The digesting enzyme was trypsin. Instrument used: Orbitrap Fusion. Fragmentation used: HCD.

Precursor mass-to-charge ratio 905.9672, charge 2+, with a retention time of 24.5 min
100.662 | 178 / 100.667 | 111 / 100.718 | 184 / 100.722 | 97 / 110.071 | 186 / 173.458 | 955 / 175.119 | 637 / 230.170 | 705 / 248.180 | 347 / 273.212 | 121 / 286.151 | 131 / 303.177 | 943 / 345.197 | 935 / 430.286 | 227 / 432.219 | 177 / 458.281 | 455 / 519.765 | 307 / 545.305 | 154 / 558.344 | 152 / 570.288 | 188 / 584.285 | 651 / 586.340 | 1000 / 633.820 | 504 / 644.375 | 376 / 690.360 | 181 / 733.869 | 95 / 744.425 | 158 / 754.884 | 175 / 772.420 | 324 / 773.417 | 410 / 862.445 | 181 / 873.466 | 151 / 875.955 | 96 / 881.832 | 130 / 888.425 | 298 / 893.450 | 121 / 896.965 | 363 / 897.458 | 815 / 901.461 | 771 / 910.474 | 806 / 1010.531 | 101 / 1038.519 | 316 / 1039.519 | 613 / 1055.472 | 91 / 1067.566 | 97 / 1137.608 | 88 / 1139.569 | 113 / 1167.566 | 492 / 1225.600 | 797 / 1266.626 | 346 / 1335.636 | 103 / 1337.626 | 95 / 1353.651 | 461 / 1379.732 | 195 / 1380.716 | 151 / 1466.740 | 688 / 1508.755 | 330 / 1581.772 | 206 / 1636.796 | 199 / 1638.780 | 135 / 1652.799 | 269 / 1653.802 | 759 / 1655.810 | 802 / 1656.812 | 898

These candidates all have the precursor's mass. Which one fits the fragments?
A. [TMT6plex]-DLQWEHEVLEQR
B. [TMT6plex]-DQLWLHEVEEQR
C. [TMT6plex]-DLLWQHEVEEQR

A = [TMT6plex]-DLQWEHEVLEQR. Count of matched b and y ions: 26 for A, 15 for B and 13 for C.

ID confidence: 99%
Fragment annotation: immonium H (110.07), y1 (175.12), whole tag (230.17), y2-NH3 (286.15), y2 (303.18), b1 (345.20), a2 (430.29), y3 (432.22), b2 (458.28), b6²⁺ (519.77), y4 (545.31), a3 (558.34), b7²⁺ (584.29), b3 (586.34), b8²⁺ (633.82), y5 (644.38), b9²⁺ (690.36), y11²⁺ (733.87), a4 (744.43), b10²⁺ (754.88), b4 (772.42), y6 (773.42), a5 (873.47), y7-NH3 (893.45), precursor-H2O²⁺ (896.97), precursor-NH3²⁺ (897.46), b5 (901.46), y7 (910.47), a6 (1010.53), b6 (1038.52), y8 (1039.52), a7 (1139.57), b7 (1167.57), y9 (1225.60), b8 (1266.63), y10-H2O (1335.64), y10 (1353.65), y11 (1466.74), b10 (1508.76)